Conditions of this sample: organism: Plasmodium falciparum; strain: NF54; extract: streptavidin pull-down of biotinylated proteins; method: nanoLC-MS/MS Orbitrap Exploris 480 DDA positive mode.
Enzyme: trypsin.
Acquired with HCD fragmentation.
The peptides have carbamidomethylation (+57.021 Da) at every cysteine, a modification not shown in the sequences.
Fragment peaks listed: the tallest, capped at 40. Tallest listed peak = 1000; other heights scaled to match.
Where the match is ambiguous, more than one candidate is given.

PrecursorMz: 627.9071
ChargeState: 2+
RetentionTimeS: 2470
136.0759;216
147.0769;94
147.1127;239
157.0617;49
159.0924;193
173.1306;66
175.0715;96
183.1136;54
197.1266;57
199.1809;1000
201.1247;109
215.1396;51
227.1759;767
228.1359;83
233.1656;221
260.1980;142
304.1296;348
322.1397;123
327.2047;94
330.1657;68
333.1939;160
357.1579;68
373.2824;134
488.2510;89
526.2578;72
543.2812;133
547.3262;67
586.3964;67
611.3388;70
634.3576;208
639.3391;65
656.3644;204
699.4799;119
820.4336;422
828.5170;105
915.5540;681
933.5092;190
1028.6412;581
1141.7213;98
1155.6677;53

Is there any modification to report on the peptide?
None to report.

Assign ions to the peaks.
y1 +K (147.1127), y2 +L (260.1980), y3 +I (373.2824), y5 +NV (586.3964), y6 +L (699.4799), y7 +E (828.5170), y8 +S (915.5540), y9 +I (1028.6412), y10 +L (1141.7213), b2 +IL (227.1759), a2 (199.1809), internal IS-CO (173.1306), internal IS-H2O (183.1136), internal IS (201.1247), internal LN (228.1359), internal LNV (327.2047), internal ISE (330.1657)

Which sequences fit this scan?
ILISELNVILK
Match confidence: 0.99
Lower-ranked matches: none found
Probably co-isolated: SSFLWSTLWK [z=2] - b2 (175.0715), b3 (322.1397), y2 (333.1939), y4 (547.3262), y5 (634.3576), y6 (820.4336)